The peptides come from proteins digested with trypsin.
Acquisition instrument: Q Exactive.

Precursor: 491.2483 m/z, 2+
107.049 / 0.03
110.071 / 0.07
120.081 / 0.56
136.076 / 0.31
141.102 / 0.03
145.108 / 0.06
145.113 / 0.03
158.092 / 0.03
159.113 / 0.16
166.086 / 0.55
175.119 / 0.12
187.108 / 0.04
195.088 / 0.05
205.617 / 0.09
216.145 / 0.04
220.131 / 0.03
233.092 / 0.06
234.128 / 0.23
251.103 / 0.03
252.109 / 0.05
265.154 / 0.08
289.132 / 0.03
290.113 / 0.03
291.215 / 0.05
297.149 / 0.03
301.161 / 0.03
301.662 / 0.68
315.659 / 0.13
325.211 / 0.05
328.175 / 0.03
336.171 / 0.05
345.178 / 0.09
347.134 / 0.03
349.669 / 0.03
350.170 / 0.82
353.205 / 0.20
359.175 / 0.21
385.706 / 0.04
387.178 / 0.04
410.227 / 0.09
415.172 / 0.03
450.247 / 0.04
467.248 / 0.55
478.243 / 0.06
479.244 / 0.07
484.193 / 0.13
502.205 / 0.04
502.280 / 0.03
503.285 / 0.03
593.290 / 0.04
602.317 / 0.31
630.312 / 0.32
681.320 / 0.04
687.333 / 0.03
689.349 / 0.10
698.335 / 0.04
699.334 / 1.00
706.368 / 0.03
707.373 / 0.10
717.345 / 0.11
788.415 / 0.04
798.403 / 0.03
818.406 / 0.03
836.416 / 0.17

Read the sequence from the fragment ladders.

The precursor ion at m/z 491.2483 carries charge 2+, so its neutral mass is 980.482 Da.

The b ladder begins at 1.007 (a proton) and is read from the N-terminus:
b1 216.145: +215.138 = A with the terminal +144.10
b2 353.205: +137.060 = H
b3 410.227: +57.022 = G
b4 467.248: +57.021 = G
b5 630.312: +163.064 = Y
b6 717.345: +87.033 = S
Step from the last b ion to MH+ less water: 246.13 = a gap (could be F + V, in either order)

Sequence with mass gaps: [+144.1021]-AHGGYS[246.13 Da].

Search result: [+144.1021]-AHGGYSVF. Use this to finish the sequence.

246.13 Da is VF, whose residues add up to 246.137.
Calculated mass 980.484 Da; observed 980.482 Da.

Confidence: 0.99
Peak labels: 166.086 -> y1, 265.154 -> y2, 216.145 -> b1, 353.205 -> b2, 410.227 -> b3, 467.248 -> b4, 234.128 -> b4 2+, 630.312 -> b5, 315.659 -> b5 2+, 717.345 -> b6, 359.175 -> b6 2+, 699.334 -> b6-H2O, 350.170 -> b6-H2O 2+, 798.403 -> b7-H2O, 325.211 -> a2, 602.317 -> a5, 689.349 -> a6, 159.113 -> internal-SV-CO, 187.108 -> internal-SV, 195.088 -> internal-HG, 233.092 -> internal-YS-H2O, 251.103 -> internal-YS, 252.109 -> internal-HGG, 415.172 -> internal-HGGY, 110.071 -> immonium H, 120.081 -> immonium F, 136.076 -> immonium Y, 145.108 -> cleaved tag